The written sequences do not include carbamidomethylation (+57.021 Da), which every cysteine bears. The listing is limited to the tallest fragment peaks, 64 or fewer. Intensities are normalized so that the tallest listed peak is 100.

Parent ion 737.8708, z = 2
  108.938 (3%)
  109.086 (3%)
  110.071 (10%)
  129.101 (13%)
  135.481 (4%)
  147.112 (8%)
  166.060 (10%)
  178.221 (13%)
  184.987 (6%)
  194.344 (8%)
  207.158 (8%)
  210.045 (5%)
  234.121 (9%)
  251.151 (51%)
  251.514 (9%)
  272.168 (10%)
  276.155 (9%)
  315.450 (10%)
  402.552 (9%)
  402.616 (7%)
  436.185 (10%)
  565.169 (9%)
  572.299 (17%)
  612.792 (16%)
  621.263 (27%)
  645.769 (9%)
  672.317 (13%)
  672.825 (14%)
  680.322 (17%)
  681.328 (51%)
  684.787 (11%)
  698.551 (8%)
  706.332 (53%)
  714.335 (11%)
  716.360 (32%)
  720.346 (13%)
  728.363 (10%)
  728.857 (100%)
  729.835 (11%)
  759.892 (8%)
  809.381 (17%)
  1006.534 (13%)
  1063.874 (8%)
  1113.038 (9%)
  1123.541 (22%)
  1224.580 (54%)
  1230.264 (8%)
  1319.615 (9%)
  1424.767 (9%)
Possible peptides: {"IHTGEKPYICEK": "99%"}
Modifications: only the fixed ones; Calculated monoisotopic mass: 1473.7286 Da; Precursor mass error: -1.1 ppm; Explained intensity: 49%; Cleavages seen: 7 of 11
What each peak is:
  108.938 (3%) <?>
  109.086 (3%) <?>
  110.071 (10%) <immonium H>
  129.101 (13%) <y1-H2O>
  135.481 (4%) <?>
  147.112 (8%) <y1>
  166.060 (10%) <?>
  178.221 (13%) <?>
  184.987 (6%) <?>
  194.344 (8%) <?>
  207.158 (8%) <?>
  210.045 (5%) <?>
  234.121 (9%) <?>
  251.151 (51%) <b2>
  251.514 (9%) <?>
  272.168 (10%) <?>
  276.155 (9%) <y2>
  315.450 (10%) <?>
  402.552 (9%) <?>
  402.616 (7%) <?>
  436.185 (10%) <y3>
  565.169 (9%) <?>
  572.299 (17%) <?>
  612.792 (16%) <y10^2>
  621.263 (27%) <?>
  645.769 (9%) <?>
  672.317 (13%) <y11-H2O^2>
  672.825 (14%) <y11-NH3^2>
  680.322 (17%) <?>
  681.328 (51%) <y11^2>
  684.787 (11%) <?>
  698.551 (8%) <?>
  706.332 (53%) <?>
  714.335 (11%) <?>
  716.360 (32%) <?>
  720.346 (13%) <?>
  728.363 (10%) <?>
  728.857 (100%) <precursor-H2O^2>
  729.835 (11%) <?>
  759.892 (8%) <?>
  809.381 (17%) <y6>
  1006.534 (13%) <?>
  1063.874 (8%) <?>
  1113.038 (9%) <?>
  1123.541 (22%) <y9>
  1224.580 (54%) <y10>
  1230.264 (8%) <?>
  1319.615 (9%) <?>
  1424.767 (9%) <?>

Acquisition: Recorded for this sample: run type: standard. The fragments were produced by HCD. Origin: chemical peptide synthesis.